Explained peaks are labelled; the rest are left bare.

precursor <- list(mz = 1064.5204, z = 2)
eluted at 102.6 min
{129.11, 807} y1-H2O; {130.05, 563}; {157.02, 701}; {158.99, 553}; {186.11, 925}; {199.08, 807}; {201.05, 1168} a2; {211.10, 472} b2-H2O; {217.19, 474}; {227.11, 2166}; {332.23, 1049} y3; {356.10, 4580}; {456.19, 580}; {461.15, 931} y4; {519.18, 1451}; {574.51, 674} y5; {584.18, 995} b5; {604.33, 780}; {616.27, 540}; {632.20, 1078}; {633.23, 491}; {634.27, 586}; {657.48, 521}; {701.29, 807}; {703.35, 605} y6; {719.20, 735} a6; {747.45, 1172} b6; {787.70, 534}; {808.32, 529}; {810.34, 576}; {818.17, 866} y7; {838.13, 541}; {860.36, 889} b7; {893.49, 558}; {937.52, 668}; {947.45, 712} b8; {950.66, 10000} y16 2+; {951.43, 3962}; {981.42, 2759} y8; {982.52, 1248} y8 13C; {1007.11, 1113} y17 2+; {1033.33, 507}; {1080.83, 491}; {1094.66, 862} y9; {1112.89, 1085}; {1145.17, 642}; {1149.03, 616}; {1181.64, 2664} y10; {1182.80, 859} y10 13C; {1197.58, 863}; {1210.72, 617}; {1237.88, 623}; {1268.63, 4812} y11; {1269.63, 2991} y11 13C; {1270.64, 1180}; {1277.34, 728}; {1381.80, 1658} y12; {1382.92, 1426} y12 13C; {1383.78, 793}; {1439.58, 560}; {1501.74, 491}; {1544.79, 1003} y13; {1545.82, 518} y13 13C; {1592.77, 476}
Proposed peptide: DLPEEYLSSIYDEIEGKK, firm, 99%
Mods: none
Formula: C95H146N20O35
Calculated mass: 2127.0259 Da
Backbone bonds with an ion: 13 of 17
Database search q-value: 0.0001
From protein: Brefeldin A-inhibited guanine nucleotide-exchange protein 2 (Arfgef2, A2A5R2)
Species: Mus musculus
Precursor neutral mass: 2127.026 Da

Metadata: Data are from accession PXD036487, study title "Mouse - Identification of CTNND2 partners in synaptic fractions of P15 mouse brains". Species sampled: Mus musculus. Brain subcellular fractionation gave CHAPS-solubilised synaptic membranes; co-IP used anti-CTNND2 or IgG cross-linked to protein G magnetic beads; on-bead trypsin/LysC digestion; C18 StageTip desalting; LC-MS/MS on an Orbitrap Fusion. Conditions of this sample: strain: Swiss; material: brain synaptic membrane fraction; time: postnatal day 15. The peptides come from proteins digested with trypsin. Instrument: Orbitrap Fusion, HCD. MS2 resolution: low (0.5 m/z tolerance).